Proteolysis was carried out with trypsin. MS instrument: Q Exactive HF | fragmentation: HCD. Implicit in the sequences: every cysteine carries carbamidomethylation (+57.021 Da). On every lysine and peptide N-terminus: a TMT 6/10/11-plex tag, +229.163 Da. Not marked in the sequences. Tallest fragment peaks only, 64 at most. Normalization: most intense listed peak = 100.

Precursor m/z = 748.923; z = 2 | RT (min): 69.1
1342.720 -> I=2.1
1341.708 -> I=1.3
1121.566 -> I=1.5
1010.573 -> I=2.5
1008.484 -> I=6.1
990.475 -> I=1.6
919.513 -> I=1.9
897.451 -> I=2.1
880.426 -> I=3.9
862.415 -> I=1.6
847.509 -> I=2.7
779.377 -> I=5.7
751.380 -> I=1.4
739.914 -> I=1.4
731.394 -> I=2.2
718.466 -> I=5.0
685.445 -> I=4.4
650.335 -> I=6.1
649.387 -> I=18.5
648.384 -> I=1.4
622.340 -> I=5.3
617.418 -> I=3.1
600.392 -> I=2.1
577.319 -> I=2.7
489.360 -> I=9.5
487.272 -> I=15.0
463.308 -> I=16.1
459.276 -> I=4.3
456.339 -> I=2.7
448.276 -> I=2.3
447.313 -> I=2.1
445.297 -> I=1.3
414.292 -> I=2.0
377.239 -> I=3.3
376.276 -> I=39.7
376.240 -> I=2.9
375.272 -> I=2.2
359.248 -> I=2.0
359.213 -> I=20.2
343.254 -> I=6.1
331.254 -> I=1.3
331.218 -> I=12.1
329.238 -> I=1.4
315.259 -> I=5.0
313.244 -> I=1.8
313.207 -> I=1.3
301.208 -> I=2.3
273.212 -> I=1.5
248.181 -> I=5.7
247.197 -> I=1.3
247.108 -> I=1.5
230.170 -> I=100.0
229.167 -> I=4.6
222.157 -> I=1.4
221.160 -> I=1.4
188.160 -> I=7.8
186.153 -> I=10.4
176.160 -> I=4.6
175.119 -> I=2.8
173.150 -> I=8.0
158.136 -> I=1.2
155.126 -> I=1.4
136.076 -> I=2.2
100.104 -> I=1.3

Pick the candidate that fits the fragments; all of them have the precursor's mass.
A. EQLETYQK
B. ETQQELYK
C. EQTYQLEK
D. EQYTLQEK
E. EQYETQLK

The answer is E. Matches among the b and y ions: 5 for A, 3 for B, 6 for C, 8 for D and 13 for E.

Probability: 99%
Peaks accounted for:
230.170: tag ion
376.276: y1
359.213: b1
487.272: b2
331.218: a1
489.360: y2
1008.484: b6
650.335: b3
779.377: b4
622.340: a3
718.466: y4
459.276: a2
880.426: b5
617.418: y3
847.509: y5
1010.573: y6
136.076: Imm-Y
600.392: y3-NH3
359.248: y1-NH3
990.475: b6-H2O
862.415: b5-H2O
1121.566: b7
739.914: p-H2O(2+)
751.380: a4